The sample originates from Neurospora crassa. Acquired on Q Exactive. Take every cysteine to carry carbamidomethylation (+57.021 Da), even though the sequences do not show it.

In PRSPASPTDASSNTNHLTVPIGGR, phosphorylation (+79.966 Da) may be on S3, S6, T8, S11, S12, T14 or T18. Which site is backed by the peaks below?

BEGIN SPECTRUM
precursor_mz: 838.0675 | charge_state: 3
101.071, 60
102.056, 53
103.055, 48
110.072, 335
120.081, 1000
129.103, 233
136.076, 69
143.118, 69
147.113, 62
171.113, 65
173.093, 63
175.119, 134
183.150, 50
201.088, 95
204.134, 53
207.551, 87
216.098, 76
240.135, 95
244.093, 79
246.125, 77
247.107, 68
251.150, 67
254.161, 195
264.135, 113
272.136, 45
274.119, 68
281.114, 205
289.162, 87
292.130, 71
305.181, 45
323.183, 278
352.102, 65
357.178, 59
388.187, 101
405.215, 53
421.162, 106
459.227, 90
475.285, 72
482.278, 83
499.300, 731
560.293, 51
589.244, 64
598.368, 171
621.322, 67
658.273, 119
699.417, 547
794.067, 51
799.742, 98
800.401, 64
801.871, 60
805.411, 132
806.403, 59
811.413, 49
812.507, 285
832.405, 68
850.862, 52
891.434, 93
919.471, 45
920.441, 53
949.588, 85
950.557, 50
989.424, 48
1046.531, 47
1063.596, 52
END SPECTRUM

The evidence from b3 at 421.162, b5 at 589.244 and y21 2+ at 1046.531 fits S3 and not S6. b3 at 421.162, b5 at 589.244 and y21 2+ at 1046.531: consistent with S3, not with T8. The signal assigned to b3 at 421.162, b5 at 589.244 and b9 at 989.424 is compatible with S3 and not with S11. S3 bears the modification, and the peptide is PRS(ph)PASPTDASSNTNHLTVPIGGR.

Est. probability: 98%
Annotated peaks:
- imm. H, 110.072
- internal-IG-CO, 143.118
- internal-IG, 171.113
- y1, 175.119
- internal-NT, 216.098
- internal-HL, 251.150
- b2, 254.161
- y3-NH3, 272.136
- y3, 289.162
- b3-H3PO4, 323.183
- internal-ASPT, 357.178
- b3, 421.162
- y9 2+, 475.285
- y5-NH3, 482.278
- y5, 499.300
- b5, 589.244
- y6, 598.368
- b6-H2O, 658.273
- y7, 699.417
- b16-H3PO4 2+, 801.871
- precursor-H3PO4 3+, 805.411
- y16-NH3 2+, 811.413
- y8, 812.507
- precursor-NH3 3+, 832.405
- b16 2+, 850.862
- b9-H3PO4, 891.434
- b9, 989.424
- y21 2+, 1046.531
- y10, 1063.596